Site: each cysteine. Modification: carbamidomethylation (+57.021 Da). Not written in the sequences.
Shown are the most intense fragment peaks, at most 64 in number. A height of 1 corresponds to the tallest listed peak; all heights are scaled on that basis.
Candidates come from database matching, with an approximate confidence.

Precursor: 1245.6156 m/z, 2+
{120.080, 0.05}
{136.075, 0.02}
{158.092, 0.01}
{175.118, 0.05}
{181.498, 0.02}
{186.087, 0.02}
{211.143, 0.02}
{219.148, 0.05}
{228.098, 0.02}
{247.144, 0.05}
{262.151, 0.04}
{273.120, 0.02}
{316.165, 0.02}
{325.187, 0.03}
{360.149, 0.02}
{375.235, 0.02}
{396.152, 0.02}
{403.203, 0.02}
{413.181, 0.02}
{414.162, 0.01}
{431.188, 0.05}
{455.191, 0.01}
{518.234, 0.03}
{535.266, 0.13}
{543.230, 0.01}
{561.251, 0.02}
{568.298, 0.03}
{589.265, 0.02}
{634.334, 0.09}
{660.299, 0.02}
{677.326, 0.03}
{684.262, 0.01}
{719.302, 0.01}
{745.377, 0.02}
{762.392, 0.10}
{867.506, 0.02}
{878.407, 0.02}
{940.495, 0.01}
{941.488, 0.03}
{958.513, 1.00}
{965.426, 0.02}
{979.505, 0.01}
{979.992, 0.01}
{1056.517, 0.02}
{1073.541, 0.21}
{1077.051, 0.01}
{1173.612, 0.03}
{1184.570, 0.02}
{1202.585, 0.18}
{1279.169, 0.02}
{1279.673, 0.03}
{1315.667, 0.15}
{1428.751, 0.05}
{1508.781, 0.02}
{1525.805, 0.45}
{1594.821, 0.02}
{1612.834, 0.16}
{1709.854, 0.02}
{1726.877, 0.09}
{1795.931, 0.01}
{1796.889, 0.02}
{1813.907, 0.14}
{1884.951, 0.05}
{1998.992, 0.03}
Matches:
#1 FVSSANASNSPLLEDPVQVCLSR | 99%
Elemental formula: C106H172N30O37S | Calculated mass: 2489.2220 Da | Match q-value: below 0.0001 | From protein: Rhoptry neck protein RON5 (RON5, S8ERS3) | Residues: 203-225 | Neutral mass: 2489.217 Da | Order not fixed by the main ion series: F1-V2, S3-A5, P16-V17
Peak labels: 958.513 y8; 1525.805 y13; 1073.541 y9; 1202.585 y10; 1612.834 y14; 1315.667 y11; 1813.907 y16; 535.266 y4; 762.392 y6; 1726.877 y15; 634.334 y5; 175.118 y1; 1884.951 y17; 247.144 b2; 219.148 a2; 1428.751 y12; 120.080 immonium F; 262.151 y2; 1998.992 y18; 677.326 b7; 941.488 y8-17; 325.187 internal-PVQ; 568.298 internal-PLLED; 518.234 y4-17; 360.149 internal-SSAN; 186.087 internal-AN; 660.299 b7-17; 965.426 b10; 589.265 b6-17; 1056.517 y9-17; 1594.821 y14-18; 1508.781 y13-17; 273.120 internal-SAN; 1184.570 y10-18; 1796.889 y16-17; 1709.854 y15-17; 211.143 internal-PL; 878.407 b9; 375.235 y3; 316.165 b3-18; 940.495 y8-18; 158.092 y1-17

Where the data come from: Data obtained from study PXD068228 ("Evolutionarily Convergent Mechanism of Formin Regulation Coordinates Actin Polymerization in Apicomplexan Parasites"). The sample under study is from Toxoplasma gondii ME49. Protein cleavage by trypsin. What were the spectra measured on? Orbitrap Eclipse.